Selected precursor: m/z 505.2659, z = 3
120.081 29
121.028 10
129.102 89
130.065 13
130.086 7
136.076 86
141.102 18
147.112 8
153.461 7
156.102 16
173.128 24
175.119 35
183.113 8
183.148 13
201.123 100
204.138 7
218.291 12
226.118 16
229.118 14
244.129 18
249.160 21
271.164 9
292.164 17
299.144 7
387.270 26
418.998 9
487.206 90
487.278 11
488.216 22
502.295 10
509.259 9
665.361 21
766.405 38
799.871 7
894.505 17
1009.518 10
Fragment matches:
ion	m/z
y1	175.119
y3	387.270
y4	502.295
y5	665.361
y6	766.405
y7	894.505
y8	1009.518
b2	229.118
a2	201.123
internal-DK	244.129
imm(Y)	136.076
Ranking:
- DIIYDKTYDIVR (prob. 99%)
Mods: none
Molecular formula: C69H108N16O22
Mass error: -4.3 ppm
Share of listed intensity explained: 44%
Precursor neutral mass: 1512.776 Da
Peptide ends: one end was not made by the enzyme
Stretches of unproven order: D1-I2, I3-Y4, I10-V11

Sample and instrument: Conditions of this sample: material: conidial surface peptides (trypsin shaving); medium: potato dextrose agar. The enzyme used for digestion was trypsin. Data were collected on Q Exactive HF.